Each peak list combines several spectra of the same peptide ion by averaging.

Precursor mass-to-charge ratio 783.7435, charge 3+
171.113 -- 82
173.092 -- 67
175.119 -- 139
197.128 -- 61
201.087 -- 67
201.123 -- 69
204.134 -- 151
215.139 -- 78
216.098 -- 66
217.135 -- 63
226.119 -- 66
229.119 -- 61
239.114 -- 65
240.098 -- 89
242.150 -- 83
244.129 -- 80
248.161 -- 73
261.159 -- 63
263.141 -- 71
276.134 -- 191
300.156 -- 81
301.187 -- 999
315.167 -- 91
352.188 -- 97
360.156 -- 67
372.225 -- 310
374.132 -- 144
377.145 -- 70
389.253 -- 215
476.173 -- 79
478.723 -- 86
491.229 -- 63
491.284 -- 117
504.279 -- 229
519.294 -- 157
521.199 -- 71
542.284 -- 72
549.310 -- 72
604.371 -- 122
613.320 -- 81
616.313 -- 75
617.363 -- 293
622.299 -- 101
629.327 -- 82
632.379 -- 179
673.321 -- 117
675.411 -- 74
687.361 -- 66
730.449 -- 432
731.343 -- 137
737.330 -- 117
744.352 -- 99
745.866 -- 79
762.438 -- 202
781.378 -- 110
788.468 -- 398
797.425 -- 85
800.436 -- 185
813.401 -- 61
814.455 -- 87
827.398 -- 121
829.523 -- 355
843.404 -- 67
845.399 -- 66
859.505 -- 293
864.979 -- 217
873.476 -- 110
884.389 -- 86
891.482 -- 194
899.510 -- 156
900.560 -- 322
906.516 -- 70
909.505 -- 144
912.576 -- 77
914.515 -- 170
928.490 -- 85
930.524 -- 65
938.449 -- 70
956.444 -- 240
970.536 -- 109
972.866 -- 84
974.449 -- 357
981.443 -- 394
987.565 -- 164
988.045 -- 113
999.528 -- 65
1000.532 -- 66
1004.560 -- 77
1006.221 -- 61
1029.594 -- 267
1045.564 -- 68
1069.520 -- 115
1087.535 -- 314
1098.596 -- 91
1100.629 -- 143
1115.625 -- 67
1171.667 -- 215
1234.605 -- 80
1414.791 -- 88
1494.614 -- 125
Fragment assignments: y2 (204.134); y3 (301.187); y4 (372.225); y5 (519.294); y6 (632.379); y8 (788.468); y9 (859.505); y10 (987.565); y11 (1115.625); b6 (673.321); b7 (744.352); b8 (845.399); b9 (974.449); b10 (1087.535); b11 (1234.605); y10-17 (970.536); y11-17 (1098.596); b8-18 (827.398); b9-18 (956.444); b10-18 (1069.520); internal-APG (226.119); internal-PTT (300.156); internal-PTTIE (542.284); internal-PTTIEA (613.320)
Match: MPTTIEATELFQQAGVLFAPGK
Confidence: 0.99
Alternatives: none in contention
Monoisotopic mass: 2348.2086 Da
Protein match: NADP-specific glutamate dehydrogenase (gdhA, P00370)
Residues: 349-370
Protein's organism: Escherichia coli
Stretches of unproven order: M1-E6, G15-V16, G21-K22

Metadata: Material from Escherichia coli was analysed. Dissociation method: HCD.